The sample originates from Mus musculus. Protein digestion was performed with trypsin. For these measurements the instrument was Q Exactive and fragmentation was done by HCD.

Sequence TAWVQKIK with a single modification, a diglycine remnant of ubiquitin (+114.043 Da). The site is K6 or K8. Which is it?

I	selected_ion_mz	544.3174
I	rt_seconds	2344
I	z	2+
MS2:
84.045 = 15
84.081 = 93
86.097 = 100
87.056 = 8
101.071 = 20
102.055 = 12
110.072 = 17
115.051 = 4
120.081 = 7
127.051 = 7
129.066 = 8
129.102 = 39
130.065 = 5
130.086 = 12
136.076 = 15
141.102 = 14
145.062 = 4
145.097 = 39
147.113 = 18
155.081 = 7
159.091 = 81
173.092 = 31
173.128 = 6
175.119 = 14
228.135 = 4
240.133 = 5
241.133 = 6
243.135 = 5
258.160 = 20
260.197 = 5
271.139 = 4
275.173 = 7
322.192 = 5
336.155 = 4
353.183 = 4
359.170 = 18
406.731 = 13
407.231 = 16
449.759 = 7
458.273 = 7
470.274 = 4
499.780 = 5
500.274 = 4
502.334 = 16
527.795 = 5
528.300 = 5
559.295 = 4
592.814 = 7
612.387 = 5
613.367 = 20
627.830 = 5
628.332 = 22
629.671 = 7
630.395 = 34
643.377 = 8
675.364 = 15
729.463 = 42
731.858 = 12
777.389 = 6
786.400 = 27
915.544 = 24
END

The site is K6, that is, TAWVQK[+114.0429]IK. Ion evidence (y1 at 147.113 and y2 at 260.197) fits K6, not K8.

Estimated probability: 0.99
Fragment annotation:
86.097  imm. L/I
84.081  imm. K-NH3
159.091  imm. W
729.463  y5
145.097  a2
129.102  y1-H2O
630.395  y4
173.092  b2
915.544  y6
613.367  y4-NH3
101.071  imm. Q
147.113  y1
359.170  b3
502.334  y3
84.045  imm. Q-NH3
130.086  y1-NH3
155.081  b2-H2O
458.273  y6(2+)
449.759  y6-NH3(2+)
260.197  y2
612.387  y4-H2O
470.274  int. VQK[+114.0429]
228.135  int. VQ